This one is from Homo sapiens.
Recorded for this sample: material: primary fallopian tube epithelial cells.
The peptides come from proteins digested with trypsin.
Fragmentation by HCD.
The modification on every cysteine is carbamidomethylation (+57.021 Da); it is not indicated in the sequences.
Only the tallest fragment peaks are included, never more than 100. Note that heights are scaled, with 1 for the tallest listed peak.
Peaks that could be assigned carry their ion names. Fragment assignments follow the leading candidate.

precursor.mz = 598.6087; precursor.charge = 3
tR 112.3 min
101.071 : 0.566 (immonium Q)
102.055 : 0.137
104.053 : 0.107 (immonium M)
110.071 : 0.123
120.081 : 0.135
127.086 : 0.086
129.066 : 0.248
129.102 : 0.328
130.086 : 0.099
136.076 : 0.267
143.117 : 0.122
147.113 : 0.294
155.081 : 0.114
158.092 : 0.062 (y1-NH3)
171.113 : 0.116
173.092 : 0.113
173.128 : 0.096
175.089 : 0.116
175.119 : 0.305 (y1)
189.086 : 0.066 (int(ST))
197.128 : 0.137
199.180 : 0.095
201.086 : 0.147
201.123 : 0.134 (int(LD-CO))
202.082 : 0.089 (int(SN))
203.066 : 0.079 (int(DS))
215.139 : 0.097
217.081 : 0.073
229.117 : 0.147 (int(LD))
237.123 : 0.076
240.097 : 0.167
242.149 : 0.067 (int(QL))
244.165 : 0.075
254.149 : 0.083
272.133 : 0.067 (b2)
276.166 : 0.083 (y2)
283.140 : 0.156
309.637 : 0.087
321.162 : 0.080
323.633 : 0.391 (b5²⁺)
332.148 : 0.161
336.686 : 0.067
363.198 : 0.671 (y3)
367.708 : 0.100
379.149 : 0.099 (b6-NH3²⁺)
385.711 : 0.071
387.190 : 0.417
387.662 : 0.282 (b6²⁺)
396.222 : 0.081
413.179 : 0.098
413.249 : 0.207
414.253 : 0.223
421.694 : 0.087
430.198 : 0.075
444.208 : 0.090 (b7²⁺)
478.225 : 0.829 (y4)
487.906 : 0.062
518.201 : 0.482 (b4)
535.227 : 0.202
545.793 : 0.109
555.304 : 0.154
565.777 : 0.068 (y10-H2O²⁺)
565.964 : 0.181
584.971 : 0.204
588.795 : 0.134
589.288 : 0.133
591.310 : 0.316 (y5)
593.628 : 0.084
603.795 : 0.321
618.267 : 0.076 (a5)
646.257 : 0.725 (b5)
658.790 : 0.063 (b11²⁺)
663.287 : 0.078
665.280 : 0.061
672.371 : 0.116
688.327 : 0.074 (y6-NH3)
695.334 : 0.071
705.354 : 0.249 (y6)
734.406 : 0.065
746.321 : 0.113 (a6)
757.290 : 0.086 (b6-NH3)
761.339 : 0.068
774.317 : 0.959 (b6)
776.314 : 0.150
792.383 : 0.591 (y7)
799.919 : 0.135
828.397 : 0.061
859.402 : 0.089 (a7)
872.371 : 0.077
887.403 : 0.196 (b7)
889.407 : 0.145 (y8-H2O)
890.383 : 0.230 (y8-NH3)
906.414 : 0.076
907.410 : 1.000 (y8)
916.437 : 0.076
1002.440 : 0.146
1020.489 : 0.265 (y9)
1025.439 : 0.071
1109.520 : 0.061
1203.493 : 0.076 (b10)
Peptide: DRDMQQLDSNLN[Deamidated]STR - very high, 99%
Elemental formula: C69H116N24O30S | Monoisotopic mass: 1792.8010 Da | Precursor mass error: +1.8 ppm | Taxon: Homo sapiens